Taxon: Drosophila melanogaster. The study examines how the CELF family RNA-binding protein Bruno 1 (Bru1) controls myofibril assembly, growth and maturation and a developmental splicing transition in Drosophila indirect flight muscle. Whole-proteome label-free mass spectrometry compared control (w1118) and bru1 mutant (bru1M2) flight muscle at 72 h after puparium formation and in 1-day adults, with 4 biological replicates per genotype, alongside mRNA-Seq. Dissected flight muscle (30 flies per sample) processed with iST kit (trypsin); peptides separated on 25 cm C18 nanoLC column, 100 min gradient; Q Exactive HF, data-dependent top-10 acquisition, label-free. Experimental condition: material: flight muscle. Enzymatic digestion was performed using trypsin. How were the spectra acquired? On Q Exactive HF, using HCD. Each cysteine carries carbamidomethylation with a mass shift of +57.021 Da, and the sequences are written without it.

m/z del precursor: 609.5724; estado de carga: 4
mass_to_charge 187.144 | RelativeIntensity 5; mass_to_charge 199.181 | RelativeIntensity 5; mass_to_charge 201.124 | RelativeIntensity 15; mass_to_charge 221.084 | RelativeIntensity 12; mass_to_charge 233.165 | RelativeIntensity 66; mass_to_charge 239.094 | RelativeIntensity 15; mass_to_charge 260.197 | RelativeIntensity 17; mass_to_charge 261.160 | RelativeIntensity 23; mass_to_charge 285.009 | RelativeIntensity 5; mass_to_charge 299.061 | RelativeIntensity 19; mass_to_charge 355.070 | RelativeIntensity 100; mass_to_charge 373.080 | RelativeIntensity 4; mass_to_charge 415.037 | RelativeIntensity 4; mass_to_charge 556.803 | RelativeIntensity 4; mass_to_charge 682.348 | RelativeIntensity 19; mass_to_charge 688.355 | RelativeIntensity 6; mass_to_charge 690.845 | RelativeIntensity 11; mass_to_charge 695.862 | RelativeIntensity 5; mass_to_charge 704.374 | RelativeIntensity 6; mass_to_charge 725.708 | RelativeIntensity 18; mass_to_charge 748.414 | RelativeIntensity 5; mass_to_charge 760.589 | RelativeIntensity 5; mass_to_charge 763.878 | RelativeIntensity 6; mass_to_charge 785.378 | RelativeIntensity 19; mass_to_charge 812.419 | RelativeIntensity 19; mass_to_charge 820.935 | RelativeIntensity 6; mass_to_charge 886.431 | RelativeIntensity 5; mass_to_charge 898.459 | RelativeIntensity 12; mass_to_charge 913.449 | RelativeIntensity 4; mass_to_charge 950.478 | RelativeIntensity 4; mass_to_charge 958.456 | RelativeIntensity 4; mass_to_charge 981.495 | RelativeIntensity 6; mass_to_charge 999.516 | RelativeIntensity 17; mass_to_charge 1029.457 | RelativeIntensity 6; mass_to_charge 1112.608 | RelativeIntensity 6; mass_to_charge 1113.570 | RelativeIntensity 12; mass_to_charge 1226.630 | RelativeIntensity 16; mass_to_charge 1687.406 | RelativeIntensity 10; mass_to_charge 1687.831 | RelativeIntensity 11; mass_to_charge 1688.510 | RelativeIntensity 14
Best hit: FLITDRPSDITINHYIM[Oxidation]ELK [60%]
Neutral mass: 2434.260 Da
Fragment annotation:
mass_to_charge 187.144 | RelativeIntensity 5 | assignment ?; mass_to_charge 199.181 | RelativeIntensity 5 | assignment ?; mass_to_charge 201.124 | RelativeIntensity 15 | assignment ?; mass_to_charge 221.084 | RelativeIntensity 12 | assignment ?; mass_to_charge 233.165 | RelativeIntensity 66 | assignment a2; mass_to_charge 239.094 | RelativeIntensity 15 | assignment ?; mass_to_charge 260.197 | RelativeIntensity 17 | assignment y2; mass_to_charge 261.160 | RelativeIntensity 23 | assignment b2; mass_to_charge 285.009 | RelativeIntensity 5 | assignment ?; mass_to_charge 299.061 | RelativeIntensity 19 | assignment ?; mass_to_charge 355.070 | RelativeIntensity 100 | assignment ?; mass_to_charge 373.080 | RelativeIntensity 4 | assignment ?; mass_to_charge 415.037 | RelativeIntensity 4 | assignment ?; mass_to_charge 556.803 | RelativeIntensity 4 | assignment ?; mass_to_charge 682.348 | RelativeIntensity 19 | assignment ?; mass_to_charge 688.355 | RelativeIntensity 6 | assignment ?; mass_to_charge 690.845 | RelativeIntensity 11 | assignment ?; mass_to_charge 695.862 | RelativeIntensity 5 | assignment ?; mass_to_charge 704.374 | RelativeIntensity 6 | assignment ?; mass_to_charge 725.708 | RelativeIntensity 18 | assignment y18+++; mass_to_charge 748.414 | RelativeIntensity 5 | assignment ?; mass_to_charge 760.589 | RelativeIntensity 5 | assignment ?; mass_to_charge 763.878 | RelativeIntensity 6 | assignment ?; mass_to_charge 785.378 | RelativeIntensity 19 | assignment ?; mass_to_charge 812.419 | RelativeIntensity 19 | assignment y6; mass_to_charge 820.935 | RelativeIntensity 6 | assignment ?; mass_to_charge 886.431 | RelativeIntensity 5 | assignment ?; mass_to_charge 898.459 | RelativeIntensity 12 | assignment ?; mass_to_charge 913.449 | RelativeIntensity 4 | assignment ?; mass_to_charge 950.478 | RelativeIntensity 4 | assignment ?; mass_to_charge 958.456 | RelativeIntensity 4 | assignment ?; mass_to_charge 981.495 | RelativeIntensity 6 | assignment ?; mass_to_charge 999.516 | RelativeIntensity 17 | assignment ?; mass_to_charge 1029.457 | RelativeIntensity 6 | assignment ?; mass_to_charge 1112.608 | RelativeIntensity 6 | assignment y9-CH4SO; mass_to_charge 1113.570 | RelativeIntensity 12 | assignment ?; mass_to_charge 1226.630 | RelativeIntensity 16 | assignment ?; mass_to_charge 1687.406 | RelativeIntensity 10 | assignment ?; mass_to_charge 1687.831 | RelativeIntensity 11 | assignment ?; mass_to_charge 1688.510 | RelativeIntensity 14 | assignment ?